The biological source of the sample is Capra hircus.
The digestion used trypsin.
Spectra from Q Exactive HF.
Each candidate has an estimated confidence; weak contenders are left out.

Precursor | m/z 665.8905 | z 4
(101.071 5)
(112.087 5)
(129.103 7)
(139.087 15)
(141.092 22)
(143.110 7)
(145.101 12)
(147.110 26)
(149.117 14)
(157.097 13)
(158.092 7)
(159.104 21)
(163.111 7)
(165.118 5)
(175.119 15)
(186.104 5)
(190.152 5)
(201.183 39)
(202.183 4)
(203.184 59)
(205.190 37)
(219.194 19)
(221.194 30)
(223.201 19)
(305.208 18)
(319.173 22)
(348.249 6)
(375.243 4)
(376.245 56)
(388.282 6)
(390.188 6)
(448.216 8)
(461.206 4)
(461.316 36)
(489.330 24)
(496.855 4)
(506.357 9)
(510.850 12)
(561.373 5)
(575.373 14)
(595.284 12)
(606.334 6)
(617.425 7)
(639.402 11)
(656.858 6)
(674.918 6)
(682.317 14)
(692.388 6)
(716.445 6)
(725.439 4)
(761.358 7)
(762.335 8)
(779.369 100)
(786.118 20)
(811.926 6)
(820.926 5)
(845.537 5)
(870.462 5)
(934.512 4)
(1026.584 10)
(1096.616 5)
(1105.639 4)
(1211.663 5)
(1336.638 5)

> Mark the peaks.
175.12 -> y1, 319.17 -> y3, 448.22 -> y4, 595.28 -> y5, 682.32 -> y6, 779.37 -> y7, 390.19 -> y7 2+, 1211.66 -> y8, 606.33 -> y8 2+, 656.86 -> y9 2+, 692.39 -> y10 2+, 820.93 -> y12 2+, 870.46 -> y13 2+, 376.25 -> b1, 489.33 -> b2, 461.32 -> b3 2+, 510.85 -> b4 2+, 575.37 -> b5 2+, 639.40 -> b6 2+, 674.92 -> b7 2+, 725.44 -> b8 2+, 158.09 -> y1-NH3, 761.36 -> y7-H2O, 762.34 -> y7-NH3, 811.93 -> y12-H2O 2+, 716.45 -> b8-H2O 2+, 348.25 -> a1, 101.07 -> Imm-Q, 112.09 -> Imm-R-NH3, 305.21 -> tag ion

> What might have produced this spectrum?
(itraq8)-AIK(itraq8)VEQATK(itraq8)PSFESGR
Posterior probability: 99%

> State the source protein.
RNA binding motif protein X-linked (RBMX, A0A452EHT0), residues 82 to 97.